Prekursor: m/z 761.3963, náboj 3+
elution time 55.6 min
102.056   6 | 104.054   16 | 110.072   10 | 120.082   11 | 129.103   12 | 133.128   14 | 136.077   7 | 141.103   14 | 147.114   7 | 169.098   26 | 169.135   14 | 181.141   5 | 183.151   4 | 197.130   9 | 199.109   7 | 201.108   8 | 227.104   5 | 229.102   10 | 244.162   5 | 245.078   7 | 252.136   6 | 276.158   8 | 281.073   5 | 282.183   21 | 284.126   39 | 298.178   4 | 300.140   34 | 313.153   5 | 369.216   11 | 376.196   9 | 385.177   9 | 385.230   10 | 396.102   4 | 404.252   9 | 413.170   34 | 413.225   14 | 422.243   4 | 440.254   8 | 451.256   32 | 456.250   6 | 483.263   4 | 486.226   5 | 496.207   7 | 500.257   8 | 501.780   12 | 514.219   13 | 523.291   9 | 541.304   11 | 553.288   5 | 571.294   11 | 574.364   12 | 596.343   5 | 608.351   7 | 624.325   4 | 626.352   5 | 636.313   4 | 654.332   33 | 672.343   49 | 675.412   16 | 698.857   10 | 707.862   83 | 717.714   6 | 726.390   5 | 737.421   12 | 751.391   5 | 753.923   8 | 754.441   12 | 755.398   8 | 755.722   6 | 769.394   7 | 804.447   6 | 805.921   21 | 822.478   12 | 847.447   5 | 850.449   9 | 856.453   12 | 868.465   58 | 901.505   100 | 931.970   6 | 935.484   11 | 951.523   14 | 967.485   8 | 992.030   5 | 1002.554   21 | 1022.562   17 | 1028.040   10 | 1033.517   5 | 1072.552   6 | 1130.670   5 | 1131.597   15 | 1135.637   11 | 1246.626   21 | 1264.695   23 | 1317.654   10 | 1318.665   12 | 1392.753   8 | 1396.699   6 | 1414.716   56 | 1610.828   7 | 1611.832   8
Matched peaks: 147.114 [y1+] | 276.158 [y2+] | 404.252 [y3+] | 574.364 [y5+] | 675.412 [y6+] | 804.447 [y7+] | 901.505 [y8+] | 451.256 [y8++] | 1002.554 [y9+] | 501.780 [y9++] | 1131.597 [y10+] | 1246.626 [y11+] | 1317.654 [y12+] | 1414.716 [y13+] | 707.862 [y13++] | 1610.828 [y15+] | 805.921 [y15++] | 856.453 [y16++] | 935.484 [y18++] | 992.030 [y19++] | 717.714 [y21+++] | 229.102 [b2+] | 300.140 [b3+] | 413.225 [b4+] | 500.257 [b5+] | 571.294 [b6+] | 672.343 [b7+] | 769.394 [b8+] | 868.465 [b9+] | 129.103 [y1-H2O+] | 1396.699 [y13-H2O+] | 698.857 [y13-H2O++] | 847.447 [y16-H2O++] | 553.288 [b6-H2O+] | 654.332 [b7-H2O+] | 751.391 [b8-H2O+] | 850.449 [b9-H2O+] | 201.108 [a2+] | 385.230 [a4+] | 755.398 [precursor-H2O+++] | 755.722 [precursor-NH3+++] | 141.103 [internal PA-CO] | 169.098 [internal PA] | 169.135 [internal PV-CO] | 197.130 [internal PV] | 199.109 [internal TP] | 227.104 [internal PE] | 245.078 [internal DE] | 282.183 [internal PAL] | 284.126 [internal PAD] | 298.178 [internal TPV] | 369.216 [internal PALS] | 385.177 [internal PETG] | 413.170 [internal PADE] | 440.254 [internal PALSA] | 514.219 [internal PADET] | 541.304 [internal PALSAT] | 626.352 [internal PETGLK] | 102.056 [immonium E] | 104.054 [immonium M] | 1318.665 [y12+ iso1] | 1611.832 [y15+ iso1]
Call: MPALSATPVPADETPETGLKEK, 95%
Modified residues: none; Share of listed intensity explained: 78%; Source protein: Protein AF-17 (MLLT6, P55198); Position in protein: 445-466; Protein's organism: Homo sapiens; Order taken from the database: G18-L19

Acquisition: The sample is from Homo sapiens. Peptides were produced with trypsin as the protease. The spectra were recorded with HCD fragmentation.